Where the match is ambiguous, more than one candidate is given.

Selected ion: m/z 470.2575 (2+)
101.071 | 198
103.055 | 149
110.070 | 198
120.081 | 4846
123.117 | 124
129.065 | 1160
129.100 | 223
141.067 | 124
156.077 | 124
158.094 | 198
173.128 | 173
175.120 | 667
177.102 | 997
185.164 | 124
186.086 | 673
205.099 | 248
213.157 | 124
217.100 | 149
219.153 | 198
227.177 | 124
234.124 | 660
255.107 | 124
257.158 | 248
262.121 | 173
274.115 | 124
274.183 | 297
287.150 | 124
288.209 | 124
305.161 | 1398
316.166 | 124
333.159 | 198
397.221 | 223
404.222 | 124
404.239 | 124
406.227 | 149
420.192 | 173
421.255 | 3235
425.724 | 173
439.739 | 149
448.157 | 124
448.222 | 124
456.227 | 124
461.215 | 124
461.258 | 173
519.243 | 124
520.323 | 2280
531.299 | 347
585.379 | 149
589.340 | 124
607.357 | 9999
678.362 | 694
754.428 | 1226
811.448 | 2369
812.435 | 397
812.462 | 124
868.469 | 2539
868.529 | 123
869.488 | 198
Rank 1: AGGFSVFVR
Certainty: confident, 99%
Modifications: none | Theoretical neutral mass: 938.4974 Da | Precursor mass error: +3.2 ppm | Intensity explained: 85%
Peaks accounted for:
607.36	y5
120.08	F immonium
421.26	y3
868.47	y8
811.45	y7
520.32	y4
305.16	a4
754.43	y6
129.07	b2
177.10	int(GF-CO)
186.09	b3
175.12	y1
274.18	y2
205.10	int(GF)
257.16	y2-NH3
397.22	y7-H2O^2
101.07	a2
158.09	a3
333.16	b4
262.12	int(GGF)
420.19	b5
425.72	y8-H2O^2
461.26	parent-H2O^2
406.23	y7^2
404.22	y3-NH3
589.34	y5-H2O

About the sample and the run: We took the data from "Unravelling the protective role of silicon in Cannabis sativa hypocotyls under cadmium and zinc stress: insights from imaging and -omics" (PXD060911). The sample was sourced from Cannabis sativa. Conditions of this sample: material: hypocotyl; treatment: cadmium + silicon. Digestion enzyme: trypsin. Acquired on TripleTOF 6600 with CID.